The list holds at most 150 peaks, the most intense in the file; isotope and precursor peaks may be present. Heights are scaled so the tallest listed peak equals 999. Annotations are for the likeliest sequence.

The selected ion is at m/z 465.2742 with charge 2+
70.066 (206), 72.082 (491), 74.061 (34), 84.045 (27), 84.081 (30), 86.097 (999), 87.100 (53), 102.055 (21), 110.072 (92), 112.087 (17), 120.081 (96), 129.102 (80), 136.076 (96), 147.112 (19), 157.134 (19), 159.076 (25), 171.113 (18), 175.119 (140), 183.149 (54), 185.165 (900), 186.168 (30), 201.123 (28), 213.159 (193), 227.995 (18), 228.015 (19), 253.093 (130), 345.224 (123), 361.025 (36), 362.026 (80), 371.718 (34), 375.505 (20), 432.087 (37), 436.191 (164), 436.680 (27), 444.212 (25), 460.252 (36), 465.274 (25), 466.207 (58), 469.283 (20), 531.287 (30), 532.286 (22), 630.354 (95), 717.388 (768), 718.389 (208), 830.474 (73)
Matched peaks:
72.082 imm V
86.097 imm L/I
87.100 imm L/I 13C
112.087 imm R-NH3
171.113 internal GL
175.119 y1
185.165 a2
186.168 a2 13C
201.123 internal IS
213.159 b2
345.224 y3
460.252 y4
465.274 p++
630.354 y6
717.388 y7
718.389 y7 13C
830.474 y8
First choice: VISGLDAVR
Conf.: 99%
Monoisotopic mass: 928.5342 Da | Precursor mass error: -0.4 ppm | Backbone bonds with an ion: 6 of 8 | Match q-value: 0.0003 | Source protein: peptidylprolyl isomerase (CCNA_01654, A0A0H3C747) | Residues the ladder does not order: G4-L5, A7-V8

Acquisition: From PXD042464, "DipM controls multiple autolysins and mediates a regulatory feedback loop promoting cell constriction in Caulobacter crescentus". The sample material stems from Caulobacter vibrioides. The sample: strain: NA1000 derivative; material: cells; extract: anti-FLAG co-immunoprecipitation after formaldehyde crosslinking. The proteins were cleaved with trypsin. Fragmentation by HCD; spectra measured on Q Exactive Plus.